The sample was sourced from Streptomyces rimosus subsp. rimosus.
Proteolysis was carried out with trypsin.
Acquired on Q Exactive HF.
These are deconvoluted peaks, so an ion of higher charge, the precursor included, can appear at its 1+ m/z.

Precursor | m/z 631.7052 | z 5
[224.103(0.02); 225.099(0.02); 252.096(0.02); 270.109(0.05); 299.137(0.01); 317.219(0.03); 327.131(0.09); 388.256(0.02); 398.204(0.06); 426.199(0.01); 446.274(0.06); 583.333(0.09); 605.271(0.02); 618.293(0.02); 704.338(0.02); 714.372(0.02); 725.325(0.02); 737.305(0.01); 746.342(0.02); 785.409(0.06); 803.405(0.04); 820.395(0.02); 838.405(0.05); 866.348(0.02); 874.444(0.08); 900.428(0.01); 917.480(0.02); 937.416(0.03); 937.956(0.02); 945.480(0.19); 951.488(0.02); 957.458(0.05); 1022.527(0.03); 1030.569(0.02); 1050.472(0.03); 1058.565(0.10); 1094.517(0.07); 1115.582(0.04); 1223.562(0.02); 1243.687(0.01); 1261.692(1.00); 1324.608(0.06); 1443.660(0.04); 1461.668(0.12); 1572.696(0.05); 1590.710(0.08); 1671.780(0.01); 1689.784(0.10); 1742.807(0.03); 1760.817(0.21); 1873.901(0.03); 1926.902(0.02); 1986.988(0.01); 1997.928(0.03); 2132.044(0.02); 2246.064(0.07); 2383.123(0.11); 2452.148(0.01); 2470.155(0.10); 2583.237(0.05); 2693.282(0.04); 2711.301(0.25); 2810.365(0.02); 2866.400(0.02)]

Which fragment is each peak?
y(4)+ 446.27
y(5)+ +H 583.33
y(6)+ +M 714.37
y(7)+ +A 785.41
y(9)+ +GD 957.46
y(10)+ +H 1094.52
y(11)+ +E 1223.56
y(12)+ +T 1324.61
y(13)+ +H 1461.67
y(14)+ +E 1590.71
y(15)+ +V 1689.78
y(16)+ +A 1760.82
y(17)+ +I 1873.90
y(18)+ +L 1986.99
y(21)+ +DGS 2246.06
y(22)+ +H 2383.12
y(23)+ +S 2470.16
y(24)+ +L 2583.24
y(26)+ +GA 2711.30
y(27)+ +V 2810.37
y(13)-H2O+ 1443.66
y(14)-H2O+ 1572.70
y(15)-H2O+ 1671.78
y(16)-H2O+ 1742.81
y(23)-H2O+ 2452.15
y(26)-H2O+ 2693.28
b(3)-H2O+ 270.11
b(4)-H2O+ 327.13
b(5)-H2O+ 426.20
int. SH 225.10

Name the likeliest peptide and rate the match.
ESAGVGALSHDGSLIAVEHTEHGDAMHSAIR (0.99)

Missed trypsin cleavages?
No, none.